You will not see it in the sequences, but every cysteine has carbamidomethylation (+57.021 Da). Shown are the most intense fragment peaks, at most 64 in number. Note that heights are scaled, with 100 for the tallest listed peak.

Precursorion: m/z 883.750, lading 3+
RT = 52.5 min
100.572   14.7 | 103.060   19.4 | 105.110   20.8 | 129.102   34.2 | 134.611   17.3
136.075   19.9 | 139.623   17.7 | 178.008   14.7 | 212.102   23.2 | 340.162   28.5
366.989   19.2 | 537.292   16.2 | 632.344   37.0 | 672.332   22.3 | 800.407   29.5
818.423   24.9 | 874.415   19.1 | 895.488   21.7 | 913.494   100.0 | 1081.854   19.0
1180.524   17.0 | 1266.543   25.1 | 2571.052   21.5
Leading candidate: GLGLKSDELPNQMSMDDWPEMKK
Estimated confidence: possible, 60%
Close rivals: none close
Precursor neutral mass: 2648.228 Da
Peaks accounted for:
* 913.494 = b9
* 632.344 = y5
* 129.102 = y1-H2O
* 800.407 = b8
* 340.162 = internal-PNQ
* 1266.543 = y10
* 818.423 = y6
* 212.102 = internal-PN
* 895.488 = b9-H2O

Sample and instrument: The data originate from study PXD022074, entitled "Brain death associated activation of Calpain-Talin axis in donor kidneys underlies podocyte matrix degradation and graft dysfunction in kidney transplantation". Origin (species): Homo sapiens. Proteins were subjected to digestion with trypsin. Analysis was carried out on Q Exactive HF.